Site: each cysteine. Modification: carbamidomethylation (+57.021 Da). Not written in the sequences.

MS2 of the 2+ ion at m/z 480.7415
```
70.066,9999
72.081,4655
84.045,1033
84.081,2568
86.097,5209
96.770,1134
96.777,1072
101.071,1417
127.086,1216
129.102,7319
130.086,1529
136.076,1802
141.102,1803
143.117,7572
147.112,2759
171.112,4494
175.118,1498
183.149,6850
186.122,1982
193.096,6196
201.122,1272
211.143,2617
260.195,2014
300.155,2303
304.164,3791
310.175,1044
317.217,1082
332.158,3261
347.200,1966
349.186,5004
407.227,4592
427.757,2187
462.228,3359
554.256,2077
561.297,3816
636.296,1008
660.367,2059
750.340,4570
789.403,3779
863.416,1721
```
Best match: PLNGGDPYK
Estimated confidence: 0.99
Mods: none; Molecular formula: C43H65N11O14; Calculated mass: 959.4712 Da; Precursor error: -2.9 ppm; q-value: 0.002; Order taken from the database: G4-D6
Peaks accounted for:
70.066  imm P
84.081  imm K-NH3
86.097  imm L/I
129.102  y(1)-H2O
130.086  y(1)-NH3
136.076  imm Y
147.112  y(1)
183.149  a(2)
211.143  b(2)
310.175  y(2)
407.227  y(3)
554.256  b(6)
636.296  y(6)
750.340  y(7)
863.416  y(8)

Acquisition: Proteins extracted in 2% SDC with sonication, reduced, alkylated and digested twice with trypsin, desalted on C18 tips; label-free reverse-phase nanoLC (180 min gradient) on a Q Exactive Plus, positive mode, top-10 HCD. Experimental condition: organism: Synechococcus; treatment: cyanophage infection. The digesting enzyme was trypsin. Fragmentation technique: HCD.